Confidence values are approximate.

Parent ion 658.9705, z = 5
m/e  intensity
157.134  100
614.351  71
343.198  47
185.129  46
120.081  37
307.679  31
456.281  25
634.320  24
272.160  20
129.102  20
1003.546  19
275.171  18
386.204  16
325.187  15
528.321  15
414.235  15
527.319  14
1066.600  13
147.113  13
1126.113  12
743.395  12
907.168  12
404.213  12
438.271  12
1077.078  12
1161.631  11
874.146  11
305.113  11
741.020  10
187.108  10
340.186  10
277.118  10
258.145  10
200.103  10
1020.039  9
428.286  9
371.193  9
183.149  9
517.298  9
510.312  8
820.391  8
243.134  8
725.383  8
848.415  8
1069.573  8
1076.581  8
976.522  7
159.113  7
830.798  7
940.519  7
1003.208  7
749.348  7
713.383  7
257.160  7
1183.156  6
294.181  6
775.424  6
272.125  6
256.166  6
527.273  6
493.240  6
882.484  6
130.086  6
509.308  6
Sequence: AIVSTTVETKEPEKEIRPALELLEPIEQK (confidence 0.90)
PTMs: none | Theoretical neutral mass: 3289.8021 Da | Intensity explained: 52% | Bond coverage: 12 of 28 | Protein's organism: Homo sapiens | Precursor neutral mass: 3289.816 Da
Annotated peaks:
ion	m/z
a2	157.13
y5	614.35
b2	185.13
y5++	307.68
y1-H2O	129.10
y26+++ iso1	1003.55
y2	275.17
y3-H2O	386.20
y18++	1066.60
y1	147.11
y6	743.40
y3	404.21
b21++	1161.63
internal VS	187.11
internal LEP	340.19
y2-NH3	258.15
internal IEQ	371.19
y4	517.30
internal EI	243.13
y6-H2O	725.38
internal VS-CO	159.11
y21+++	830.80
y24+++	940.52
y26+++	1003.21
y2-H2O	257.16
y1-NH3	130.09

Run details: Species: Homo sapiens. Fragmentation: HCD.